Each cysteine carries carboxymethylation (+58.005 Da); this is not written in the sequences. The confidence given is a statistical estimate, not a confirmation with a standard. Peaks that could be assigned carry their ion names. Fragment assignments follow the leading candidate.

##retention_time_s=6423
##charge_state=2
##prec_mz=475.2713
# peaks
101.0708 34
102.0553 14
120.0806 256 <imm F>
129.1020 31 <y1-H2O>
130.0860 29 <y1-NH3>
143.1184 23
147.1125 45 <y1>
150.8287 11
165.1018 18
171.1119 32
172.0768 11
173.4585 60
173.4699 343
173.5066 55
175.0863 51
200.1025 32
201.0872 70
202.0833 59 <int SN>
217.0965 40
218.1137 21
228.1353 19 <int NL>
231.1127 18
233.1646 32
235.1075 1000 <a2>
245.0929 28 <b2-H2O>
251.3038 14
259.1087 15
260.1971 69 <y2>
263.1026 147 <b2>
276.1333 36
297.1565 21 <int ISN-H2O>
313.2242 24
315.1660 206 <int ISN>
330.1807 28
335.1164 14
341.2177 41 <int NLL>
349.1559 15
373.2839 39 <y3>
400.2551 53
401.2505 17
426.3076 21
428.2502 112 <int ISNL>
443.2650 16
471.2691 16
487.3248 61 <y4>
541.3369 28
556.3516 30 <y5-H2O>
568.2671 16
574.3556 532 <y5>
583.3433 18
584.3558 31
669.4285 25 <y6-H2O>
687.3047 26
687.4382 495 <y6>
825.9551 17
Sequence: DFISNLLK [0.99]
Chemical formula: C44H72N10O13 | Monoisotopic mass: 948.5280 Da | Cleavages seen: 6 of 7 | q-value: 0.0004 | Order not fixed by the main ion series: D1-F2

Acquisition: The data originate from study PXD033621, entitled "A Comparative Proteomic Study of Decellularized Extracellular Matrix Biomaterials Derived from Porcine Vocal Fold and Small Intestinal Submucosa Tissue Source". The specimen is from Sus scrofa. Conditions of this sample: material: vocal fold; treatment: decellularized. Digestion was done with trypsin. Spectrometer: Orbitrap Fusion.